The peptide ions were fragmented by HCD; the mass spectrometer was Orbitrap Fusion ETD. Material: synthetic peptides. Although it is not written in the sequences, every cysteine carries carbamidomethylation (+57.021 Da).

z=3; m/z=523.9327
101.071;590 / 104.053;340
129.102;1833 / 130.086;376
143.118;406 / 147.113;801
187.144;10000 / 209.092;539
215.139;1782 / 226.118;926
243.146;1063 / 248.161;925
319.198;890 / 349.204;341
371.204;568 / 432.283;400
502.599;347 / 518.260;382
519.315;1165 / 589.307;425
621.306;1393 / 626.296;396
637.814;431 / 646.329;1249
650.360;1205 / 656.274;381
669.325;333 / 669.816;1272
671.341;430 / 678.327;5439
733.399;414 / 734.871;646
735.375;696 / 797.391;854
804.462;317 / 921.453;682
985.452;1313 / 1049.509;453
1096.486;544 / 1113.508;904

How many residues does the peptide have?
The peptide is 14 residues long.

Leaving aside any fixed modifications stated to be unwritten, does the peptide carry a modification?
Yes, list oxidation on M8.

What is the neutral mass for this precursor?
In daltons, 1568.776, from (m/z − 1.00728) × 3.

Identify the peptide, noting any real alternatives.
1) TLNKQGMM(+15.99)MSIATK | 90%

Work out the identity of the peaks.
101.07 Q immonium
104.05 M immonium
129.10 y1-18
130.09 y1-17
147.11 y1
187.14 a2
215.14 b2
243.15 internal NK
248.16 y2
319.20 y3
371.20 internal NKQ
432.28 y4
502.60 parent-64^3
518.26 parent-17^3
519.32 y5
589.31 y11-64^2
621.31 y11^2
626.30 b11^2
646.33 y12-64^2
650.36 y6
669.33 y12-18^2
669.82 y12-17^2
678.33 y12^2
733.40 y7-64
734.87 y13^2
735.38 y13^2 M+1
797.39 y7
921.45 y9-64
985.45 y9
1049.51 y10-64
1096.49 y10-17
1113.51 y10

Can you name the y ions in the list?
y1, y2, y3, y4, y5, y6, y7, y9, y10, y11, y12 and y13.